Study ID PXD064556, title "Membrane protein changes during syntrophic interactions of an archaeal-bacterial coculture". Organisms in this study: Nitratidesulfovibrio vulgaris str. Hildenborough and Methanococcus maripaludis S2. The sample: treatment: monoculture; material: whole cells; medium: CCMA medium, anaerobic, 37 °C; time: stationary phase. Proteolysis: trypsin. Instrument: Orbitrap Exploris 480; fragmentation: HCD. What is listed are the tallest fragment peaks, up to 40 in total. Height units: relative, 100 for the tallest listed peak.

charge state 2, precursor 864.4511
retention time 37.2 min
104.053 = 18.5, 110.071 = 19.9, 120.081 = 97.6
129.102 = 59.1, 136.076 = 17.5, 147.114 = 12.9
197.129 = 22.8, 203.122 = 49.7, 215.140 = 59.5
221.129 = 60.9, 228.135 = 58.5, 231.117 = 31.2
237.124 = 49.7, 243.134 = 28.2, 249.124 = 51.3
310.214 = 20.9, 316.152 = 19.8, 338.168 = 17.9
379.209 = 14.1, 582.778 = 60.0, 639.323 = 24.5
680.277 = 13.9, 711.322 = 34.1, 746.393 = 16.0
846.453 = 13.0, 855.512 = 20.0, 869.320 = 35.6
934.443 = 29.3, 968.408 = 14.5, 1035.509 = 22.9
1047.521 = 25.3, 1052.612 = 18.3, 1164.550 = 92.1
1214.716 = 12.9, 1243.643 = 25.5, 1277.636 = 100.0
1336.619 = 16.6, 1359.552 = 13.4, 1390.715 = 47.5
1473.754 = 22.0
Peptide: MVSAANHPNIELITFA - 90%
Chemical formula: C77H122N20O23S; Precursor mass error: +9.5 ppm; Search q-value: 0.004; Protein: H(2)/formate:CoB-CoM heterodisulfide,ferredoxin reductase subunit A (hdrA, Q6LWL2); Position in protein: 203-218; Protein's organism: Methanococcus maripaludis; Measured neutral mass: 1726.888 Da; Peptide ends: one end was not made by the enzyme
Fragment assignments: 104.05: immonium M | 110.07: immonium H | 120.08: immonium F | 197.13: internal-IT-H2O | 203.12: a_2 | 215.14: internal-IT | 221.13: internal-TF-CO | 228.14: internal-NI | 231.12: b_2 | 237.12: y_2 | 243.13: internal-IE | 249.12: internal-TF | 338.17: y_3 | 582.78: b_11 2+ | 639.32: b_12 2+ | 711.32: b_7 | 746.39: b_14 2+ | 1035.51: b_10 | 1164.55: b_11 | 1277.64: b_12 | 1390.72: b_13 | 1473.75: b_14-H2O